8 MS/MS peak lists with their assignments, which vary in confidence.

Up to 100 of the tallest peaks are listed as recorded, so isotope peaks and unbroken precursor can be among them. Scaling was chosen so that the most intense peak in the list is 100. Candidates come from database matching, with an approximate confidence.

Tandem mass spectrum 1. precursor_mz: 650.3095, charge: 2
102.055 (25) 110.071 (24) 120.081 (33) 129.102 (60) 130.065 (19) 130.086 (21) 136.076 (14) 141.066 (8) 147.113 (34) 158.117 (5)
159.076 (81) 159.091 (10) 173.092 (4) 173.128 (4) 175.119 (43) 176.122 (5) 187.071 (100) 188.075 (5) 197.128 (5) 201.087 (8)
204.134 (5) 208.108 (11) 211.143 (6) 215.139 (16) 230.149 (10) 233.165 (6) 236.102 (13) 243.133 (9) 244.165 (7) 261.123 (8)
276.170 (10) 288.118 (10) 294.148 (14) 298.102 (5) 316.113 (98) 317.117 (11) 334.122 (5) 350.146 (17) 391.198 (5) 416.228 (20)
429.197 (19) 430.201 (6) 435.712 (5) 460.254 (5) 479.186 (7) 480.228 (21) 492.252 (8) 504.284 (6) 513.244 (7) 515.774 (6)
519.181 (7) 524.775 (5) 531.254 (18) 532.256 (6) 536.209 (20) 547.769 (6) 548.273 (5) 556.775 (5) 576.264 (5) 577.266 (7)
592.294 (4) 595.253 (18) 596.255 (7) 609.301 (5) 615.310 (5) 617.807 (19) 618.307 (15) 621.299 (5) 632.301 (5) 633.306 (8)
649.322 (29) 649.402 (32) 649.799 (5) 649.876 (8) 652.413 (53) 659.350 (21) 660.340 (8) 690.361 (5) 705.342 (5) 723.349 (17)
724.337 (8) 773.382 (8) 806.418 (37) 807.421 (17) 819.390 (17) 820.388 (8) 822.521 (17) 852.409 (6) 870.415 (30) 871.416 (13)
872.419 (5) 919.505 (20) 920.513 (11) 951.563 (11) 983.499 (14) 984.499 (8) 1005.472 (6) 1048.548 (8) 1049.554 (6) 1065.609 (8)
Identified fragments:
m/z 147.113: y1 +K
m/z 294.148: y2 +M(ox)
m/z 480.228: y3 +W
m/z 595.253: y4 +D
m/z 723.349: y5 +K
m/z 870.415: y6 +F
m/z 435.712: y6^2+
m/z 983.499: y7 +L
m/z 492.252: y7^2+
m/z 556.775: y8^2+ +E
m/z 592.294: y9^2+ +A
m/z 187.071: b2 +DA
m/z 316.113: b3 +E
m/z 429.197: b4 +L
m/z 576.264: b5 +F
m/z 819.390: b7 +KD
m/z 1005.472: b8 +W
m/z 129.102: y1-H2O
m/z 130.086: y1-NH3
m/z 230.149: y2-CH4SO
m/z 416.228: y3-CH4SO
m/z 531.254: y4-CH4SO
m/z 659.350: y5-CH4SO
m/z 705.342: y5-H2O
m/z 806.418: y6-CH4SO
m/z 852.409: y6-H2O
m/z 919.505: y7-CH4SO
m/z 460.254: y7-CH4SO^2+
m/z 1048.548: y8-CH4SO
m/z 524.775: y8-CH4SO^2+
m/z 547.769: y8-H2O^2+
m/z 298.102: b3-H2O
m/z 159.076: a2
m/z 288.118: a3
m/z 548.273: a5
m/z 617.807: p-CH4SO^2+
m/z 173.092: internal-AE-CO
m/z 201.087: internal-AE
m/z 215.139: internal-EL-CO
m/z 243.133: internal-EL
m/z 276.170: internal-FK
m/z 334.122: internal-WM(ox)
m/z 391.198: internal-FKD
m/z 504.284: internal-LFKD
m/z 102.055: Imm-E
m/z 120.081: Imm-F
m/z 159.091: Imm-W
m/z 188.075: b2 isotope
m/z 317.117: b3 isotope
m/z 430.201: b4 isotope
m/z 532.256: y4-CH4SO isotope
m/z 577.266: b5 isotope
m/z 596.255: y4 isotope
m/z 618.307: p-CH4SO^2+ isotope
m/z 807.421: y6-CH4SO isotope
m/z 820.388: b7 isotope
m/z 871.416: y6 isotope
m/z 872.419: y6 2nd isotope
m/z 920.513: y7-CH4SO isotope
m/z 984.499: y7 isotope
m/z 1049.554: y8-CH4SO isotope
Proposed sequence: DAELFKDWM(ox)K via the M+1 peak
Confidence: very strong
Other contenders: none

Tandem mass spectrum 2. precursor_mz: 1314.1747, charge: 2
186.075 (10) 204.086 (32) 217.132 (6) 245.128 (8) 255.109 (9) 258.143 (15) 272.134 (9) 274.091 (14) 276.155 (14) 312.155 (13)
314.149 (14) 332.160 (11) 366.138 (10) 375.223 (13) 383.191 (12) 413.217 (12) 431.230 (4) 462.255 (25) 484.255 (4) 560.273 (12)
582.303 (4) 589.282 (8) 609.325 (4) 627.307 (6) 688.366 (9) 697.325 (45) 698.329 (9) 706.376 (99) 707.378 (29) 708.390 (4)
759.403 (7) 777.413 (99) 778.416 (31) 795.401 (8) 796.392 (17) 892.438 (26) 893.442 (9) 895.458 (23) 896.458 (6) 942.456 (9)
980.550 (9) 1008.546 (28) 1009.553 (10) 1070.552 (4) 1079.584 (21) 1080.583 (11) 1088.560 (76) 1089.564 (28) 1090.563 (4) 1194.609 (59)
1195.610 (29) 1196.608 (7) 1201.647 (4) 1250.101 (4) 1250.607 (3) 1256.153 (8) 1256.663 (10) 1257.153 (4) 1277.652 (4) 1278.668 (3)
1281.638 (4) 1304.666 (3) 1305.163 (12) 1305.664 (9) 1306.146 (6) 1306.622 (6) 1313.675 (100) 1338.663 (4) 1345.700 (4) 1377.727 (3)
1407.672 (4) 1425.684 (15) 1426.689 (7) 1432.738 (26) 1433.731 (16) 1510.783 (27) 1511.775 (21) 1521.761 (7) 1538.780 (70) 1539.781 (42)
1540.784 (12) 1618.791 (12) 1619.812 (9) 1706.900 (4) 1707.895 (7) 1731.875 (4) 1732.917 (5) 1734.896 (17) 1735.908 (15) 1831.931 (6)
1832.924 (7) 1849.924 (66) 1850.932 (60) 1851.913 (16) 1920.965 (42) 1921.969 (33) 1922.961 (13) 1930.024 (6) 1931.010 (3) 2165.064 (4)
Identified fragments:
m/z 276.155: y2 +EK
m/z 375.223: y3 +V
m/z 462.255: y4 +S
m/z 609.325: y5 +F
m/z 706.376: y6 +P
m/z 777.413: y7 +A
m/z 892.438: y8 +D
m/z 1088.560: y10 +PV
m/z 1201.647: y11 +L
m/z 1345.700: y13 +GS
m/z 1432.738: y14 +S
m/z 1618.791: y16 +AD
m/z 1731.875: y17 +I
m/z 1930.024: y19 +VV
m/z 1256.153: y24^2+
m/z 272.134: b2 +DR
m/z 582.303: b5 +PVN
m/z 697.325: b6 +D
m/z 796.392: b7 +V
m/z 895.458: b8 +V
m/z 1008.546: b9 +I
m/z 1079.584: b10 +A
m/z 1194.609: b11 +D
m/z 1281.638: b12 +S
m/z 1338.663: b13 +G
m/z 1425.684: b14 +S
m/z 1538.780: b15 +L
m/z 1734.896: b17 +PV
m/z 1849.924: b18 +D
m/z 1920.965: b19 +A
m/z 2165.064: b21 +PF
m/z 258.143: y2-H2O
m/z 688.366: y6-H2O
m/z 759.403: y7-H2O
m/z 1070.552: y10-H2O
m/z 255.109: b2-NH3
m/z 1407.672: b14-H2O
m/z 1521.761: b15-NH3
m/z 980.550: a9
m/z 1510.783: a15
m/z 1706.900: a17
m/z 1304.666: p-H2O^2+
m/z 1305.163: p-NH3^2+
m/z 1313.675: p^2+
m/z 217.132: internal-PF-CO
m/z 245.128: internal-PF
m/z 312.155: internal-PVD
m/z 314.149: internal-PFS-H2O
m/z 332.160: internal-PFS
m/z 383.191: internal-PVDA
m/z 431.230: internal-PFSV
m/z 560.273: internal-PFSVE
m/z 698.329: b6 isotope
m/z 707.378: y6 isotope
m/z 778.416: y7 isotope
m/z 893.442: y8 isotope
m/z 896.458: b8 isotope
m/z 1009.553: b9 isotope
m/z 1080.583: b10 isotope
m/z 1089.564: y10 isotope
m/z 1090.563: y10 2nd isotope
m/z 1195.610: b11 isotope
m/z 1196.608: b11 2nd isotope
m/z 1256.663: y24^2+ isotope
m/z 1305.664: p-NH3^2+ isotope
m/z 1426.689: b14 isotope
m/z 1433.731: y14 isotope
m/z 1511.775: a15 isotope
m/z 1539.781: b15 isotope
m/z 1540.784: b15 2nd isotope
m/z 1707.895: a17 isotope
m/z 1735.908: b17 isotope
m/z 1850.932: b18 isotope
m/z 1921.969: b19 isotope
m/z 1922.961: b19 2nd isotope
Proposed sequence: DRPVNDVVIADSGSLPVDAPFSVEK via the M+1 peak
Confidence: very strong
Other contenders: none

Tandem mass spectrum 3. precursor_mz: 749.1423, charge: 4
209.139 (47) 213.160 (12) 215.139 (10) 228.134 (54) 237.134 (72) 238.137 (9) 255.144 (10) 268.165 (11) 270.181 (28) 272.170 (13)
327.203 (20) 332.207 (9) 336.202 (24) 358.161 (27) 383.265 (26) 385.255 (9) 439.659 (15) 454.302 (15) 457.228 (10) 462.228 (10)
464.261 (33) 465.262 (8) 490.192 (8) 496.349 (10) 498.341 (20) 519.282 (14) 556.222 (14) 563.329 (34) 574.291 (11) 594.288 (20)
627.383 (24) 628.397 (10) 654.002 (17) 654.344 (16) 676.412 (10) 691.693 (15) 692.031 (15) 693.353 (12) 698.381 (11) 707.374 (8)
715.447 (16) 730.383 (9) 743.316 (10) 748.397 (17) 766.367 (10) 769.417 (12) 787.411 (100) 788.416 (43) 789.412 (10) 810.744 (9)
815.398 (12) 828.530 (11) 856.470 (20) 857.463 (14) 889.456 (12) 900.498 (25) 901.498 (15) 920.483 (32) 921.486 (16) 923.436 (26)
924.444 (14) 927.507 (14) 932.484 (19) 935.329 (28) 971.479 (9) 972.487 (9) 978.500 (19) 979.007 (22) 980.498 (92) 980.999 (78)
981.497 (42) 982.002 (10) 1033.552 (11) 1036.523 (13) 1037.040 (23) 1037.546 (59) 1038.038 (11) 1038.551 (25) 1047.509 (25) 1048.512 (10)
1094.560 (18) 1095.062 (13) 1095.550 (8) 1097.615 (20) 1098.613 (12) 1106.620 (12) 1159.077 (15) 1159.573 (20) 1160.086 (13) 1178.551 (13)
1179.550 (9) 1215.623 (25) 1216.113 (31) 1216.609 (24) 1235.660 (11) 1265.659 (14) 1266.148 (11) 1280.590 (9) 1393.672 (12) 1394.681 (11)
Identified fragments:
m/z 272.170: y2 +PR
m/z 385.255: y3 +L
m/z 498.341: y4 +L
m/z 627.383: y5 +E
m/z 787.411: y6 +C(cam)
m/z 900.498: y7 +I
m/z 1037.546: y8 +H
m/z 519.282: y8^2+
m/z 1265.659: y10 +ID
m/z 730.383: y12^2+ +PP
m/z 980.498: y16^2+
m/z 654.002: y16^3+
m/z 1037.040: y17^2+ +L
m/z 691.693: y17^3+
m/z 1094.560: y18^2+ +D
m/z 1159.077: y19^2+ +E
m/z 1215.623: y20^2+ +L
m/z 810.744: y20^3+
m/z 889.456: y22^3+ +HV
m/z 228.134: b2 +NI
m/z 327.203: b3 +V
m/z 464.261: b4 +H
m/z 563.329: b5 +V
m/z 676.412: b6 +L
m/z 920.483: b8 +ED
m/z 1033.552: b9 +L
m/z 978.500: b17^2+
m/z 255.144: y2-NH3
m/z 971.479: y16-H2O^2+
m/z 209.139: internal-VH-CO
m/z 213.160: internal-IV
m/z 237.134: internal-VH
m/z 336.202: internal-VHV
m/z 358.161: internal-LED
m/z 457.228: internal-VLED
m/z 238.137: internal-VH isotope
m/z 465.262: b4 isotope
m/z 692.031: y17^3+ isotope
m/z 788.416: y6 isotope
m/z 789.412: y6 2nd isotope
m/z 901.498: y7 isotope
m/z 921.486: b8 isotope
m/z 979.007: b17^2+ isotope
m/z 980.999: y16^2+ isotope
m/z 981.497: y16^2+ 2nd isotope
m/z 982.002: y16^2+ 3rd isotope
m/z 1038.551: y8 isotope
m/z 1095.062: y18^2+ isotope
m/z 1159.573: y19^2+ isotope
Proposed sequence: NIVHVLEDLPSC(cam)RPPIDHIC(cam)ELLPR via the M+1 peak
Confidence: very strong
Other contenders: none

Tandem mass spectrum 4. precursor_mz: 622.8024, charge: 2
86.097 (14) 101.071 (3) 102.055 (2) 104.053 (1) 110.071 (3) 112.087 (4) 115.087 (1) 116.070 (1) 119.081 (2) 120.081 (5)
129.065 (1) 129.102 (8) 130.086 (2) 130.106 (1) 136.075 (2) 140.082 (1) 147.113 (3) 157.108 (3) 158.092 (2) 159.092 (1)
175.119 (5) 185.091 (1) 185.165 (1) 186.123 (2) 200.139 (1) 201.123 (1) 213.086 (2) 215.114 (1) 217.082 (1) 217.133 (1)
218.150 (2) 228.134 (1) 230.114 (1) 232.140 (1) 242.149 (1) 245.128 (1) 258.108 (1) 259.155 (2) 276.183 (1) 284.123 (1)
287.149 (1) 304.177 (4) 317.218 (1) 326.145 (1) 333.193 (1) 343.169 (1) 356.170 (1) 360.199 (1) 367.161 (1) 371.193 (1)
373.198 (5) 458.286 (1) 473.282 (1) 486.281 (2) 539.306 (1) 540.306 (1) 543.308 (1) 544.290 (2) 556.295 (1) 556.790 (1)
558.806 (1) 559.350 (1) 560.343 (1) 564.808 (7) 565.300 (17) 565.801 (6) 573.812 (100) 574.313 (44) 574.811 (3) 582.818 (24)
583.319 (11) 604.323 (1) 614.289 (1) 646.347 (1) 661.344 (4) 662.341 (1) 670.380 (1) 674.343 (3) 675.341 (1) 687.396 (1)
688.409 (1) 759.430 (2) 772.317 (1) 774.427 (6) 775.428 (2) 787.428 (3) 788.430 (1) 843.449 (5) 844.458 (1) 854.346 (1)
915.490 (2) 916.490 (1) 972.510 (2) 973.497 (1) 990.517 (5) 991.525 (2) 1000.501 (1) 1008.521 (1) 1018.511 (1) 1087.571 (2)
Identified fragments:
m/z 175.119: y1 +R
m/z 232.140: y2 +G
m/z 360.199: y3 +Q
m/z 473.282: y4 +L
m/z 604.323: y5 +M
m/z 661.344: y6 +G
m/z 774.427: y7 +L
m/z 304.177: b2 +RF
m/z 772.317: b6
m/z 157.108: y1-H2O
m/z 158.092: y1-NH3
m/z 215.114: y2-NH3
m/z 343.169: y3-NH3
m/z 843.449: y8-H3PO4
m/z 990.517: y9-H3PO4
m/z 287.149: b2-NH3
m/z 373.198: b3-H3PO4
m/z 486.281: b4-H3PO4
m/z 543.308: b5-H3PO4
m/z 674.343: b6-H3PO4
m/z 787.428: b7-H3PO4
m/z 915.490: b8-H3PO4
m/z 972.510: b9-H3PO4
m/z 276.183: a2
m/z 573.812: p-H3PO4^2+
m/z 614.289: p-NH3^2+
m/z 242.149: internal-LQ
m/z 86.097: Imm-L/I
m/z 101.071: Imm-Q
m/z 104.053: Imm-M
m/z 112.087: Imm-R-NH3
m/z 120.081: Imm-F
m/z 574.313: p-H3PO4^2+ isotope
m/z 574.811: p-H3PO4^2+ 2nd isotope
m/z 675.341: b6-H3PO4 isotope
m/z 775.428: y7 isotope
m/z 788.430: b7-H3PO4 isotope
m/z 844.458: y8-H3PO4 isotope
m/z 916.490: b8-H3PO4 isotope
m/z 991.525: y9-H3PO4 isotope
Proposed sequence: RFS(ph)LGMLQGR
Confidence: very strong
Other contenders: none

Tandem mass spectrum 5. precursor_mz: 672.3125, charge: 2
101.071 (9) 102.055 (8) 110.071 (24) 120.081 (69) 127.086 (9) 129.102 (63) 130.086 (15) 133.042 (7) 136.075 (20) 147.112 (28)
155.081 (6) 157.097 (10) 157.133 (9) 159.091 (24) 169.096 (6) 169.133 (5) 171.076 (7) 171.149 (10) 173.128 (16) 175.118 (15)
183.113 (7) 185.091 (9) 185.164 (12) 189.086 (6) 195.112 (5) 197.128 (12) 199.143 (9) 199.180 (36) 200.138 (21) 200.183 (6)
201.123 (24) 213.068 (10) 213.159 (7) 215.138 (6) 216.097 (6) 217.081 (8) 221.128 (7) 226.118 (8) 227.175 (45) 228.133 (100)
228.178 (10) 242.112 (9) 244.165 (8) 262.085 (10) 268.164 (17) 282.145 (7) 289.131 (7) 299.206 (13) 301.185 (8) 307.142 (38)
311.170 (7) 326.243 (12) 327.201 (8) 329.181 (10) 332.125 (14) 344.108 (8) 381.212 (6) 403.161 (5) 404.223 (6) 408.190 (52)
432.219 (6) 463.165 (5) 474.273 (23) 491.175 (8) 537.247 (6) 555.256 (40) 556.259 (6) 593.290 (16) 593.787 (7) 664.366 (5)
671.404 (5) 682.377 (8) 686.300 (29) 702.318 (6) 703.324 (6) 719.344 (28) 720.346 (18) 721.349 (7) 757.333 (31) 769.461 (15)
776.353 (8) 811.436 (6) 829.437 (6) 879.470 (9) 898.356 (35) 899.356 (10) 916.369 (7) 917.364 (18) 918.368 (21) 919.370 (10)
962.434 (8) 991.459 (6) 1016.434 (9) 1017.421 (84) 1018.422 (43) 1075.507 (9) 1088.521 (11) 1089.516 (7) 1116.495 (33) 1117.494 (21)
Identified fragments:
m/z 147.112: y1 +K
m/z 307.142: y2 +C(cam)
m/z 408.190: y3 +T
m/z 228.133: b3 +GGI
m/z 327.201: b4 +V
m/z 129.102: y1-H2O
m/z 130.086: y1-NH3
m/z 289.131: y2-H2O
m/z 200.138: a3
m/z 299.206: a4
m/z 133.042: Imm-C(cam)
Proposed sequence: GGIVTC(cam)SM(ox)LTC(cam)K via the M+1 peak
Confidence: weak
Other contenders: none

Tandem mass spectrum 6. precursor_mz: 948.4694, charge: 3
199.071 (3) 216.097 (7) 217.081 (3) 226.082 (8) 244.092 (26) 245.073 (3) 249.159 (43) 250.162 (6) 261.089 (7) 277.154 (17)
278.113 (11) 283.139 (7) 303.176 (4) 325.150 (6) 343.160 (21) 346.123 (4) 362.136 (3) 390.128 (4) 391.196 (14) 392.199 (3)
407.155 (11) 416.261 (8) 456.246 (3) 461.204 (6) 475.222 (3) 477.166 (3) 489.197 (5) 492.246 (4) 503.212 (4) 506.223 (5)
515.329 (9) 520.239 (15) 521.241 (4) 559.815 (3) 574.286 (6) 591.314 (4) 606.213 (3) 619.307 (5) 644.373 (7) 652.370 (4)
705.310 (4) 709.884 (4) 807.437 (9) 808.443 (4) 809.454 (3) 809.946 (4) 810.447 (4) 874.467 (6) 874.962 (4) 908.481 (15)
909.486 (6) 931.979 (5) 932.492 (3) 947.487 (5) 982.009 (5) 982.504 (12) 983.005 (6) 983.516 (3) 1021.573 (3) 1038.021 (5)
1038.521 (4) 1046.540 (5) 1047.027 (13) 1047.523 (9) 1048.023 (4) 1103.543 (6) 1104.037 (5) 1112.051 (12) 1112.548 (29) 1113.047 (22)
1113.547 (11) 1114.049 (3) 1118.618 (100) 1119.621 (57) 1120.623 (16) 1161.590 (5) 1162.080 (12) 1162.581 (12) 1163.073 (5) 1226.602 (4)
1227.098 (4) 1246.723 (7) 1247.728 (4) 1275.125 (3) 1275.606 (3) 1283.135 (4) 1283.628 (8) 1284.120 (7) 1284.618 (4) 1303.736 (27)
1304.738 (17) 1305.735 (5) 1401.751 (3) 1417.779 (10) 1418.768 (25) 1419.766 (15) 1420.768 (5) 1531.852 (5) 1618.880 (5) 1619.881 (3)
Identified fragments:
m/z 303.176: y2 +QR
m/z 416.261: y3 +L
m/z 515.329: y4 +V
m/z 644.373: y5 +E
m/z 807.437: y6 +Y
m/z 908.481: y7 +T
m/z 1021.573: y8 +L
m/z 1118.618: y9 +P
m/z 559.815: y9^2+
m/z 1246.723: y10 +K
m/z 1303.736: y11 +G
m/z 652.370: y11^2+
m/z 1418.768: y12 +N(deam)
m/z 709.884: y12^2+
m/z 1531.852: y13 +L
m/z 1618.880: y14 +S
m/z 809.946: y14^2+
m/z 874.467: y15^2+ +E
m/z 1401.751: y12-NH3
m/z 346.123: internal-EES
m/z 362.136: internal-MET
m/z 461.204: internal-VMET
m/z 808.443: y6 isotope
m/z 810.447: y14^2+ isotope
m/z 874.962: y15^2+ isotope
m/z 909.486: y7 isotope
m/z 1119.621: y9 isotope
m/z 1120.623: y9 2nd isotope
m/z 1247.728: y10 isotope
m/z 1304.738: y11 isotope
m/z 1305.735: y11 2nd isotope
m/z 1419.766: y12 isotope
m/z 1420.768: y12 2nd isotope
m/z 1619.881: y14 isotope
Proposed sequence: LFDEVMETEESLN(deam)GKPLTYEVLQR via the M+2 peak
Confidence: strong
Other contenders: none

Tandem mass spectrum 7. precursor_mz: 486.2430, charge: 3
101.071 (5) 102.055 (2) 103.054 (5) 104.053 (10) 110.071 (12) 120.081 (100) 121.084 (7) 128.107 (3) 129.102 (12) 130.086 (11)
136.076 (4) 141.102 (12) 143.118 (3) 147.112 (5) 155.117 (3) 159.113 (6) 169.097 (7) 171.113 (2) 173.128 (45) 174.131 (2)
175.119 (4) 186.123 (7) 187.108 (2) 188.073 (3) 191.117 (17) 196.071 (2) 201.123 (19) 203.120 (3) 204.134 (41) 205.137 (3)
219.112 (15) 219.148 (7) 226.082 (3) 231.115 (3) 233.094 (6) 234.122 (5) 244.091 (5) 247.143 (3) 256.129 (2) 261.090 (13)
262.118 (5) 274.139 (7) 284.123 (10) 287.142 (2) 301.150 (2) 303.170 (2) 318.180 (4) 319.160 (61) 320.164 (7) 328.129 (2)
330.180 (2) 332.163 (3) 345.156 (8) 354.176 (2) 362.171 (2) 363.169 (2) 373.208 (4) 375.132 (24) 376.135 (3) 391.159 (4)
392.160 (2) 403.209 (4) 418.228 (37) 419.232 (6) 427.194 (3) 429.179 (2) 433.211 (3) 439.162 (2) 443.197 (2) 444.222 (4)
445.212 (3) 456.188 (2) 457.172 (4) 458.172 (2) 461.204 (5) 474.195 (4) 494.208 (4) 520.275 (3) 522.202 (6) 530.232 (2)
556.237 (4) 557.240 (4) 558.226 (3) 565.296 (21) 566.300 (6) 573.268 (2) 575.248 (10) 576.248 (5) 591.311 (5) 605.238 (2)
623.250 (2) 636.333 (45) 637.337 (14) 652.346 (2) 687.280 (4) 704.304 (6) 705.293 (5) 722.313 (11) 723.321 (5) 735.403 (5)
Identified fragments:
m/z 147.112: y1 +K
m/z 319.160: y2 +D(cam)
m/z 418.228: y3 +V
m/z 565.296: y4 +F
m/z 636.333: y5 +A
m/z 735.403: y6 +V
m/z 201.123: b2 +TV
m/z 332.163: b3 +M
m/z 461.204: b4 +E
m/z 575.248: b5 +N
m/z 722.313: b6 +F
m/z 129.102: y1-H2O
m/z 130.086: y1-NH3
m/z 301.150: y2-H2O
m/z 443.197: b4-H2O
m/z 557.240: b5-H2O
m/z 558.226: b5-NH3
m/z 704.304: b6-H2O
m/z 705.293: b6-NH3
m/z 173.128: a2
m/z 433.211: a4
m/z 143.118: internal-VA-CO
m/z 171.113: internal-VA
m/z 191.117: internal-AF-CO
m/z 203.120: internal-VM-CO
m/z 219.112: internal-AF
m/z 219.148: internal-FV-CO
m/z 226.082: internal-EN-H2O
m/z 231.115: internal-VM
m/z 233.094: internal-ME-CO
m/z 234.122: internal-NF-CO
m/z 244.091: internal-EN
m/z 247.143: internal-FV
m/z 261.090: internal-ME
m/z 262.118: internal-NF
m/z 318.180: internal-FVA
m/z 375.132: internal-MEN
m/z 391.159: internal-ENF
m/z 522.202: internal-MENF
m/z 102.055: Imm-E
m/z 104.053: Imm-M
m/z 120.081: Imm-F
m/z 121.084: Imm-F isotope
m/z 174.131: a2 isotope
m/z 320.164: y2 isotope
m/z 376.135: internal-MEN isotope
m/z 392.160: internal-ENF isotope
m/z 419.232: y3 isotope
m/z 566.300: y4 isotope
m/z 576.248: b5 isotope
m/z 637.337: y5 isotope
m/z 723.321: b6 isotope
Proposed sequence: TVMENFVAFVD(cam)K
Confidence: weak
Other contenders: TVMENFVAFVDK(cam) (very weak)

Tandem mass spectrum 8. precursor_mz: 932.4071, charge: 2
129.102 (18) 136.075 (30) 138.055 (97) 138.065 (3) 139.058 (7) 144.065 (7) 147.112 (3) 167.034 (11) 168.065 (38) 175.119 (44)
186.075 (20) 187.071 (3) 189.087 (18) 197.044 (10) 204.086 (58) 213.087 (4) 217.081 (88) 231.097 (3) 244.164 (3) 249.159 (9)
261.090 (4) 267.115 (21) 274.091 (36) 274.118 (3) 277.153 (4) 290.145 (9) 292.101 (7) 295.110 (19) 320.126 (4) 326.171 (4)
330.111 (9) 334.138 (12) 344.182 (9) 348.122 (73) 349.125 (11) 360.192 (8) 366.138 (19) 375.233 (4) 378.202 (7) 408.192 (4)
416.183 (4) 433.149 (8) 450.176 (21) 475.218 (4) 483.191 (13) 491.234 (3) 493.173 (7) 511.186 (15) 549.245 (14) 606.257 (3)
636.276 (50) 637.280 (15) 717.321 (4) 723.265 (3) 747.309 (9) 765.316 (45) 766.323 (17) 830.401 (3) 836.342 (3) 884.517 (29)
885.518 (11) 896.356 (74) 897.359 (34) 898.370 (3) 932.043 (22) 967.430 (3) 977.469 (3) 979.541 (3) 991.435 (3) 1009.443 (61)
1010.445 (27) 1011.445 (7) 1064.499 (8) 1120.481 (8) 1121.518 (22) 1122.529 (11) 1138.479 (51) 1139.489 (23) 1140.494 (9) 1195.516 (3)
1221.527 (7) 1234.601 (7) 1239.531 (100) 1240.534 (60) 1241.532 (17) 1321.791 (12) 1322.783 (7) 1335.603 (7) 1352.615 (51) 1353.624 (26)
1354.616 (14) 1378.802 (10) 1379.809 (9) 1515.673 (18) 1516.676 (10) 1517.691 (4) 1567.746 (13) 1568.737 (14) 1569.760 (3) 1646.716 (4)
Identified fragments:
m/z 175.119: y1 +R
m/z 290.145: y2 +D
m/z 450.176: y3 +C(cam)
m/z 549.245: y4 +V
m/z 636.276: y5 +S
m/z 765.316: y6 +E
m/z 896.356: y7 +M
m/z 1009.443: y8 +L
m/z 1138.479: y9 +E
m/z 1239.531: y10 +T
m/z 1352.615: y11 +L
m/z 1515.673: y12 +Y
m/z 1646.716: y13 +M
m/z 217.081: b2 +SE
m/z 348.122: b3 +M
m/z 511.186: b4 +Y
m/z 967.430: b8
m/z 433.149: y3-NH3
m/z 747.309: y6-H2O
m/z 991.435: y8-H2O
m/z 1120.481: y9-H2O
m/z 1221.527: y10-H2O
m/z 1335.603: y11-NH3
m/z 330.111: b3-H2O
m/z 493.173: b4-H2O
m/z 606.257: b5-H2O
m/z 836.342: b7-H2O
m/z 189.087: a2
m/z 320.126: a3
m/z 483.191: a4
m/z 213.087: internal-TE-H2O
m/z 231.097: internal-TE
m/z 249.159: internal-YL-CO
m/z 261.090: internal-EM
m/z 267.115: internal-MY-CO
m/z 277.153: internal-YL
m/z 295.110: internal-MY
m/z 326.171: internal-LTE-H2O
m/z 344.182: internal-LTE
m/z 360.192: internal-YLT-H2O
m/z 378.202: internal-YLT
m/z 408.192: internal-MYL
m/z 475.218: internal-TELM
m/z 136.075: Imm-Y
m/z 349.125: b3 isotope
m/z 637.280: y5 isotope
m/z 766.323: y6 isotope
m/z 897.359: y7 isotope
m/z 898.370: y7 2nd isotope
m/z 1010.445: y8 isotope
m/z 1011.445: y8 2nd isotope
m/z 1139.489: y9 isotope
m/z 1140.494: y9 2nd isotope
m/z 1240.534: y10 isotope
m/z 1241.532: y10 2nd isotope
m/z 1353.624: y11 isotope
m/z 1354.616: y11 2nd isotope
m/z 1516.676: y12 isotope
m/z 1517.691: y12 2nd isotope
Proposed sequence: SEMYLTELMESVC(cam)DR via the M+1 peak
Confidence: very strong
Other contenders: none

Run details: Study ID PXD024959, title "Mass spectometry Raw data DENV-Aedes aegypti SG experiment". Species in the dataset: Aedes aegypti and Dengue virus. The study looks for Aedes aegypti salivary gland proteins that bind dengue virus particles. Sucrose-purified DENV2 virions were incubated with or without salivary gland extract, re-purified on a sucrose gradient and analysed by LC-MS/MS in three biological replicates. Candidate binders were then tested by RNAi in cells and mosquitoes. For digestion, trypsin was used.